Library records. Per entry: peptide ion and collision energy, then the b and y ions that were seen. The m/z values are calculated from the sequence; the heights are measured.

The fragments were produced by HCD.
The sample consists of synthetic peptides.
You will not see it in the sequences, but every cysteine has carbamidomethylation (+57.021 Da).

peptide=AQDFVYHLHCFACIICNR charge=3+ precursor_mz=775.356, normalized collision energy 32
> ion 1463.670: 32 = y11+
> ion 1350.586: 80 = y10+
> ion 1213.527: 53 = y9+
> ion 1062.982: 100 = y16++
> ion 1053.497: 47 = y8+
> ion 1005.468: 37 = y15++
> ion 931.934: 41 = y14++
> ion 906.428: 52 = y7+
> ion 882.400: 60 = y13++
> ion 835.391: 50 = y6+
> ion 800.868: 50 = y12++
> ion 732.339: 9 = y11++
> ion 675.797: 35 = y10++
> ion 675.361: 26 = y5+
> ion 636.285: 7 = b10++
> ion 562.277: 43 = y4+
> ion 561.267: 6 = b5+
> ion 556.270: 8 = b9++
> ion 449.193: 36 = y3+
> ion 315.130: 48 = b3+
> ion 200.103: 47 = b2+
> ion 175.119: 12 = y1+

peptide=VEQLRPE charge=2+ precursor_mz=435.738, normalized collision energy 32
> ion 771.400: 53 = y6+
> ion 642.357: 100 = y5+
> ion 514.298: 36 = y4+
> ion 401.214: 58 = y3+
> ion 357.177: 8 = b3+
> ion 245.113: 14 = y2+
> ion 229.118: 22 = b2+

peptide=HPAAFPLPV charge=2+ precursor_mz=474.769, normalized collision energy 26
> ion 734.398: 46 = b7+
> ion 621.314: 2 = b6+
> ion 524.262: 19 = b5+
> ion 377.193: 3 = b4+
> ion 311.161: 5 = b6++
> ion 235.119: 8 = b2+
> ion 215.139: 100 = y2+

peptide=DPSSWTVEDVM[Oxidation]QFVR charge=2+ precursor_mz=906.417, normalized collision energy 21
> ion 1637.715: 12 = b14+
> ion 1538.647: 4 = b13+
> ion 1512.715: 12 = y12+
> ion 1425.683: 27 = y11+
> ion 1391.578: 4 = b12+
> ion 1263.520: 8 = b11+
> ion 1239.604: 81 = y10+
> ion 1138.556: 54 = y9+
> ion 1116.484: 15 = b10+
> ion 1039.488: 100 = y8+
> ion 1017.416: 12 = b9+
> ion 910.445: 54 = y7+
> ion 902.389: 27 = b8+
> ion 848.904: 12 = y14++
> ion 800.377: 4 = y13++
> ion 795.418: 15 = y6+
> ion 773.346: 42 = b7+
> ion 756.861: 4 = y12++
> ion 713.345: 12 = y11++
> ion 696.350: 35 = y5+
> ion 674.278: 50 = b6+
> ion 573.230: 35 = b5+
> ion 549.314: 23 = y4+
> ion 421.256: 19 = y3+
> ion 387.151: 27 = b4+
> ion 300.119: 19 = b3+
> ion 274.187: 19 = y2+
> ion 213.087: 8 = b2+
> ion 175.119: 42 = y1+

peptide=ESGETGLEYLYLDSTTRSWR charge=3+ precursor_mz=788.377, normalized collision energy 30
> ion 1121.570: 2 = y9+
> ion 1117.540: 8 = y19++
> ion 1074.024: 28 = y18++
> ion 1045.513: 6 = y17++
> ion 1008.486: 2 = y8+
> ion 980.992: 83 = y16++
> ion 930.468: 100 = y15++
> ion 901.957: 28 = y14++
> ion 893.459: 14 = y7+
> ion 845.415: 70 = y13++
> ion 780.894: 50 = y12++
> ion 699.362: 22 = y11++
> ion 642.820: 20 = y10++
> ion 561.289: 6 = y9++
> ion 504.746: 4 = y8++
> ion 504.194: 2 = b5+
> ion 448.230: 1 = y3+
> ion 447.233: 14 = y7++
> ion 403.146: 4 = b4+
> ion 274.103: 8 = b3+
> ion 217.082: 8 = b2+
> ion 175.119: 6 = y1+

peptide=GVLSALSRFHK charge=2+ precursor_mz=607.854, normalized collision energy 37
> ion 1068.595: 7 = b10+
> ion 1058.611: 31 = y9+
> ion 945.526: 100 = y8+
> ion 931.536: 11 = b9+
> ion 858.494: 44 = y7+
> ion 787.457: 39 = y6+
> ion 784.468: 12 = b8+
> ion 674.373: 38 = y5+
> ion 587.341: 7 = y4+
> ion 579.343: 1 = y10++
> ion 534.801: 2 = b10++
> ion 529.809: 19 = y9++
> ion 473.267: 20 = y8++
> ion 466.272: 1 = b9++
> ion 431.240: 6 = y3+
> ion 429.751: 7 = y7++
> ion 428.250: 6 = b5+
> ion 394.232: 4 = y6++
> ion 357.213: 9 = b4+
> ion 284.172: 13 = y2+
> ion 270.181: 20 = b3+
> ion 157.097: 46 = b2+
> ion 147.113: 19 = y1+

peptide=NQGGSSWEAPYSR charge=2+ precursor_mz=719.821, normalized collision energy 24
> ion 1196.533: 100 = y11+
> ion 1139.512: 22 = y10+
> ion 1082.490: 14 = y9+
> ion 995.458: 27 = y8+
> ion 917.375: 10 = b9+
> ion 908.426: 26 = y7+
> ion 846.338: 8 = b8+
> ion 722.347: 41 = y6+
> ion 717.295: 4 = b7+
> ion 662.799: 13 = y12++
> ion 598.770: 3 = y11++
> ion 593.304: 54 = y5+
> ion 531.216: 4 = b6+
> ion 522.267: 93 = y4+
> ion 444.184: 8 = b5+
> ion 425.214: 3 = y3+
> ion 357.152: 9 = b4+
> ion 300.130: 11 = b3+
> ion 262.151: 6 = y2+
> ion 243.109: 75 = b2+
> ion 175.119: 4 = y1+

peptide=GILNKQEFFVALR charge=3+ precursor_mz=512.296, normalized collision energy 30
> ion 1137.641: 5 = y9+
> ion 1077.573: 5 = b9+
> ion 1009.547: 44 = y8+
> ion 930.504: 19 = b8+
> ion 881.488: 35 = y7+
> ion 783.436: 29 = b7+
> ion 752.445: 36 = y6+
> ion 682.888: 50 = y11++
> ion 654.393: 6 = b6+
> ion 626.346: 31 = y10++
> ion 605.377: 100 = y5+
> ion 569.324: 31 = y9++
> ion 526.335: 2 = b5+
> ion 465.756: 2 = b8++
> ion 458.309: 99 = y4+
> ion 392.222: 3 = b7++
> ion 359.240: 79 = y3+
> ion 303.192: 5 = y5++
> ion 288.203: 10 = y2+
> ion 284.197: 8 = b3+
> ion 229.658: 2 = y4++
> ion 175.119: 21 = y1+
> ion 171.113: 33 = b2+

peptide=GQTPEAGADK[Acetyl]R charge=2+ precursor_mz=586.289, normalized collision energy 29
> ion 986.490: 16 = y9+
> ion 885.442: 100 = y8+
> ion 788.390: 14 = y7+
> ion 659.347: 33 = y6+
> ion 588.310: 26 = y5+
> ion 584.267: 1 = b6+
> ion 531.289: 4 = y4+
> ion 493.749: 31 = y9++
> ion 460.251: 5 = y3+
> ion 443.225: 97 = y8++
> ion 345.224: 19 = y2+
> ion 287.135: 26 = b3+
> ion 186.087: 41 = b2+
> ion 175.119: 2 = y1+

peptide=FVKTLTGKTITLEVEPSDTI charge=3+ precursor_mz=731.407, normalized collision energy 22
> ion 1660.952: 3 = b15+
> ion 1531.909: 1 = b14+
> ion 1432.841: 1 = b13+
> ion 1303.798: 2 = b12+
> ion 1190.714: 1 = b11+
> ion 1089.667: 2 = b10+
> ion 1031.059: 28 = b19++
> ion 1023.072: 4 = y19++
> ion 980.536: 47 = b18++
> ion 923.022: 9 = b17++
> ion 889.415: 2 = y8+
> ion 879.506: 3 = b16++
> ion 875.535: 1 = b8+
> ion 830.980: 100 = b15++
> ion 766.458: 35 = b14++
> ion 716.924: 20 = b13++
> ion 690.419: 4 = b6+
> ion 661.304: 8 = y6+
> ion 652.403: 10 = b12++
> ion 595.861: 4 = b11++
> ion 589.371: 4 = b5+
> ion 545.337: 5 = b10++
> ion 532.261: 48 = y5+
> ion 476.287: 2 = b4+
> ion 375.239: 2 = b3+
> ion 348.177: 3 = y3+
> ion 247.144: 3 = b2+
> ion 233.150: 30 = y2+
> ion 132.102: 19 = y1+

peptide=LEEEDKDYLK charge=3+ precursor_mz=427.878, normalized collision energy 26
> ion 1022.431: 9 = b8+
> ion 910.452: 12 = y7+
> ion 859.368: 1 = b7+
> ion 781.409: 14 = y6+
> ion 666.382: 8 = y5+
> ion 584.772: 100 = y9++
> ion 538.287: 16 = y4+
> ion 520.251: 51 = y8++
> ion 455.729: 6 = y7++
> ion 423.260: 18 = y3+
> ion 391.208: 14 = y6++
> ion 372.177: 4 = b3+
> ion 333.695: 6 = y5++
> ion 260.197: 10 = y2+
> ion 243.134: 22 = b2+
> ion 147.113: 39 = y1+

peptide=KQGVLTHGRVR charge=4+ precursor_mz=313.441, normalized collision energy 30
> ion 497.799: 5 = y9++
> ion 489.286: 3 = b9++
> ion 487.310: 13 = y4+
> ion 469.288: 6 = y8++
> ion 419.754: 62 = y7++
> ion 413.251: 13 = b4+
> ion 363.212: 100 = y6++
> ion 314.182: 13 = b3+
> ion 313.195: 33 = y8+++
> ion 312.688: 89 = y5++
> ion 274.187: 3 = y2+
> ion 257.161: 8 = b2+
> ion 244.159: 22 = y4++
> ion 208.794: 8 = y5+++
> ion 175.119: 40 = y1+

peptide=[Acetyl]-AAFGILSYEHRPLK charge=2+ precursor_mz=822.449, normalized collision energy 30
> ion 1312.737: 20 = y11+
> ion 1287.648: 12 = b11+
> ion 1255.716: 6 = y10+
> ion 1142.632: 55 = y9+
> ion 1029.548: 54 = y8+
> ion 942.516: 19 = y7+
> ion 779.452: 14 = y6+
> ion 765.925: 8 = y13++
> ion 749.396: 21 = b13++
> ion 730.406: 20 = y12++
> ion 692.854: 3 = b12++
> ion 656.872: 16 = y11++
> ion 650.410: 21 = y5+
> ion 644.328: 3 = b11++
> ion 628.362: 5 = y10++
> ion 615.350: 6 = b6+
> ion 571.819: 17 = y9++
> ion 515.277: 8 = y8++
> ion 513.351: 12 = y4+
> ion 502.266: 36 = b5+
> ion 389.182: 100 = b4+
> ion 357.250: 17 = y3+
> ion 332.160: 35 = b3+
> ion 185.092: 12 = b2+
> ion 147.113: 15 = y1+